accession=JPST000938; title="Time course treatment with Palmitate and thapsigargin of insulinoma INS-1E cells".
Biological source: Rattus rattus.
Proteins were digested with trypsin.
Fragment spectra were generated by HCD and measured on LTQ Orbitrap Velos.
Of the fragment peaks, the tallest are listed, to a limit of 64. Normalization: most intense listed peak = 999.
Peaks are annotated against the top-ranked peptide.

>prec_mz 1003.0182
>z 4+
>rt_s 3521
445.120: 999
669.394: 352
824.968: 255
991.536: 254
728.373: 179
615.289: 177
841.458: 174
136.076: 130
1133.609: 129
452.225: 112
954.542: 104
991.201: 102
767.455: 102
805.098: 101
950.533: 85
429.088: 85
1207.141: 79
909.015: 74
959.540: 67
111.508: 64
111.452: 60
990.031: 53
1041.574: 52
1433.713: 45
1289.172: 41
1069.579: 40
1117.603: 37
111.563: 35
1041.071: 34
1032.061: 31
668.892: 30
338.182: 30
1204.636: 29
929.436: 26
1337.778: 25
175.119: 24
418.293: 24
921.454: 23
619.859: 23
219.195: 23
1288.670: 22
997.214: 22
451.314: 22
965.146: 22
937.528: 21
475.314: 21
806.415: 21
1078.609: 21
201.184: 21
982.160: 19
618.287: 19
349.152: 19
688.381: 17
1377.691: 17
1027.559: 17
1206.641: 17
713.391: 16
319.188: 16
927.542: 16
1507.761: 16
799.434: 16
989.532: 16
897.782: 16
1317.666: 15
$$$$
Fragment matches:
  175.12 y1+ +R
  338.18 y2+ +Y
  452.23 y3+ +N
  615.29 y4+ +Y
  728.37 y5+ +L
  841.46 y6+ +I
  954.54 y7+ +I
  1117.60 y8+ +Y
  1204.64 y9+ +S
  1433.71 y12+ +GGD
  418.29 b1+ +[iTRAQ8plex]-I
  806.42 b5+
  619.86 b6++ +K[iTRAQ8plex]
  1337.78 b7+ +V
  669.39 b7++
  767.46 b9++ +PV
  824.97 b10++ +D
  909.02 b12++ +PA
  959.54 b13++ +T
  1041.07 b14++ +Y
  1069.58 b15++ +G
  1133.61 b16++ +Q
  1207.14 b17++ +F
  1288.67 b18++ +Y
  937.53 y7-NH3+
  950.53 b13-H2O++
  1032.06 b14-H2O++
  349.15 int(YGQ)
  618.29 int(PATYGQ)
  136.08 immonium Y
  1041.57 b14++ iso1
  1289.17 b18++ iso1
Suggested sequence: [iTRAQ8plex]-IEGSDK[iTRAQ8plex]VPVDPATYGQFYGGDSYIILYNYR, 99%
Mods: an iTRAQ 8-plex tag on the N-terminus and an iTRAQ 8-plex tag on K6; Calculated monoisotopic mass: 4008.0407 Da; Mass error: +0.8 ppm; Matched intensity: 54%; Cleavages seen: 22 of 29; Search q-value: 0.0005; Residues whose order the peaks leave open: E2-D5, P8-V9, P11-A12, G19-D21